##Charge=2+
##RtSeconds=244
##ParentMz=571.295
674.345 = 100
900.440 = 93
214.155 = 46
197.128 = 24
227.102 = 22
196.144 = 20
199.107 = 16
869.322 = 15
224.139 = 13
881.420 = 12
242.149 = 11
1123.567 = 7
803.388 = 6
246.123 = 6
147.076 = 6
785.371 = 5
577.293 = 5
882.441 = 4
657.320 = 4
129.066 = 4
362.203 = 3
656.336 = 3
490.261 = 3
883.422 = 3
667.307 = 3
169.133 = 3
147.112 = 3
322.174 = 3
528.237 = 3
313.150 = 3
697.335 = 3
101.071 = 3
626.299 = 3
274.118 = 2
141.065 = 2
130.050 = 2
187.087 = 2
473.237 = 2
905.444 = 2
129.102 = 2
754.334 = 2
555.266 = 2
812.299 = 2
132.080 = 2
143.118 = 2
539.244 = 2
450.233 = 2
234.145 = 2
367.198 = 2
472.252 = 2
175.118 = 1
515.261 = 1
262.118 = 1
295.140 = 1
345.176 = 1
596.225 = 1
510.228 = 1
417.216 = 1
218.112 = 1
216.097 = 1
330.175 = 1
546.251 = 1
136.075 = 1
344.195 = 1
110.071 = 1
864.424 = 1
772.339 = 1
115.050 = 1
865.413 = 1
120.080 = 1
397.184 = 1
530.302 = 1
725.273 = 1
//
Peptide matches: {"QLPEPSQQSK": 0.99}
Formula: C48H80N14O18
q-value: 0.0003
Precursor neutral mass: 1140.575 Da
Residues whose order the peaks leave open: Q1-L2
Assigned peaks: y1 (147.112) | y2 (234.145) | y3 (362.203) | y4 (490.261) | y5 (577.293) | y6 (674.345) | y7 (803.388) | y8 (900.440) | b2 (242.149) | y1-H2O (129.102) | y3-H2O (344.195) | y3-NH3 (345.176) | y4-H2O (472.252) | y4-NH3 (473.237) | y6-H2O (656.336) | y6-NH3 (657.320) | y7-H2O (785.371) | b2-H2O (224.139) | b3-NH3 (322.174) | b4-H2O (450.233) | a1 (101.071) | a2 (214.155) | internal PE-CO (199.107) | internal SQ (216.097) | internal PE (227.102) | internal PSQ-H2O (295.140) | internal PSQ (313.150) | internal PSQQS (528.237) | internal PEPSQ (539.244) | internal PEPSQQ (667.307)

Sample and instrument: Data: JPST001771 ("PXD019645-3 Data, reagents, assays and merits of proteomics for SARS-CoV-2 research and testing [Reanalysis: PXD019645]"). Sample conditions: material: cells. The protease here was trypsin. Instrument | Orbitrap Fusion Lumos.